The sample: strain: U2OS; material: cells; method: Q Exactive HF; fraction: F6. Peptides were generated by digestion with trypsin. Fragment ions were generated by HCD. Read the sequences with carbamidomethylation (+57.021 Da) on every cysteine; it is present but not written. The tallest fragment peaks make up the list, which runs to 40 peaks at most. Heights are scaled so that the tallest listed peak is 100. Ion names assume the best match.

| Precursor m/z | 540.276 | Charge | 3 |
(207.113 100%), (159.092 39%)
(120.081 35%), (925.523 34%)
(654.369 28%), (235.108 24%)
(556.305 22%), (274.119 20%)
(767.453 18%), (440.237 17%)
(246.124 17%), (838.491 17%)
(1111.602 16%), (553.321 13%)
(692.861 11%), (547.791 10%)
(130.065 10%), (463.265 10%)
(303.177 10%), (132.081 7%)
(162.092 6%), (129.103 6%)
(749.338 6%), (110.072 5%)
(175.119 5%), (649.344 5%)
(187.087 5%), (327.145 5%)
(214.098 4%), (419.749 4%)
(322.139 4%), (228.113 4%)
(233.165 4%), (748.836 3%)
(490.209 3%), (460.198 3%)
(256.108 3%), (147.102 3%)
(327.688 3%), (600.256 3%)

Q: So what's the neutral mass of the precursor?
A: 1617.806 Da, where the mass equals 3 times (m/z − 1.00728).

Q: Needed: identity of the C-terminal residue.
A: Arginine, written R.

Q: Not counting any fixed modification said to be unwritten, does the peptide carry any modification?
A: None.

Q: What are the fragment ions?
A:
| m/z | ion |
|---|---|
| 175.119 | y1 |
| 303.177 | y2 |
| 440.237 | y3 |
| 553.321 | y4 |
| 654.369 | y5 |
| 327.688 | y5(2+) |
| 767.453 | y6 |
| 838.491 | y7 |
| 419.749 | y7(2+) |
| 925.523 | y8 |
| 463.265 | y8(2+) |
| 1111.602 | y9 |
| 556.305 | y9(2+) |
| 649.344 | y10(2+) |
| 692.861 | y11(2+) |
| 235.108 | b2 |
| 322.139 | b3 |
| 547.791 | y9-NH3(2+) |
| 490.209 | b4-H2O |
| 207.113 | a2 |
| 246.124 | int SW-CO |
| 256.108 | int SW-H2O |
| 274.119 | int SW |
| 460.198 | int SWW |
| 110.072 | immonium H |
| 120.081 | immonium F |
| 159.092 | immonium W |

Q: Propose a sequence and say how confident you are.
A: SFSWWSALTIHQR
How sure: 0.99

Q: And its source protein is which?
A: Zinc finger protein 775 (ZNF775, Q96BV0), residues 454 to 466.

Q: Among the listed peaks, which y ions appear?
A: y1, y2, y3, y4, y5, y6, y7, y8, y9, y10 and y11.